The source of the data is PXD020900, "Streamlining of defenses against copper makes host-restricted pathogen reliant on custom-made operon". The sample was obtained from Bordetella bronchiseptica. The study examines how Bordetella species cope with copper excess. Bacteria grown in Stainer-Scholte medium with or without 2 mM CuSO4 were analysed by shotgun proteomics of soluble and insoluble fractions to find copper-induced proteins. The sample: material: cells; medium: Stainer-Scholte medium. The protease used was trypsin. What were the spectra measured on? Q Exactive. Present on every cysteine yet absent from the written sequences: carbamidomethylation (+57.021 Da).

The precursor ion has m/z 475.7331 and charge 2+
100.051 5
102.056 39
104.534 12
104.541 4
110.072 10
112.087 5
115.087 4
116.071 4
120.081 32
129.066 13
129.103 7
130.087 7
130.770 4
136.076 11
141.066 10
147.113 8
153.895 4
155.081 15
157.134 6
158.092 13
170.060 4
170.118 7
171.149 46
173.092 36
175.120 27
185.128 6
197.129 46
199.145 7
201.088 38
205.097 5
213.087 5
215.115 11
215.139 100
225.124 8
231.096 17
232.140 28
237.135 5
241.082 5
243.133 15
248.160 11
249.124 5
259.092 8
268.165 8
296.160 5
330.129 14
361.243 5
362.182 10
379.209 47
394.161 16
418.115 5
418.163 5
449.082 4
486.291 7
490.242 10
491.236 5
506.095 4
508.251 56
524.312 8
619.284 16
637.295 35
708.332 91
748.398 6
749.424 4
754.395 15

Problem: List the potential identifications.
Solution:
1) ELAEEFGR [99%]

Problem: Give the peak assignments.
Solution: a(2) = 215.139; y(6) = 708.332; y(4) = 508.251; y(3) = 379.209; a(1) = 102.056; AE internal = 201.088; AE-28 internal = 173.092; y(5) = 637.295; Imm-F = 120.081; y(2) = 232.140; y(1) = 175.120; EE-28 internal = 231.096; y(5)-18 = 619.284; b(2) = 243.133; AEE internal = 330.129; y(1)-17 = 158.092; y(2)-17 = 215.115; y(3)-17 = 362.182; y(4)-18 = 490.242; EE internal = 259.092; b(2)-18 = 225.124; LA-28 internal = 157.134; LA internal = 185.128; Imm-R-17 = 112.087; EE-18 internal = 241.082; b(3)-18 = 296.160; FG internal = 205.097

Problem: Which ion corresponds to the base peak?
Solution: Ion: a(2). m/z: 215.139. Corresponds to the first 2 residues (EL), charge 1+, minus CO.

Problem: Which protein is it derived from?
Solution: Pyrroline-5-carboxylate reductase (proC_2, A0ABR4RKK5), residues 270 to 277.

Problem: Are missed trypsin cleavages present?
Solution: None.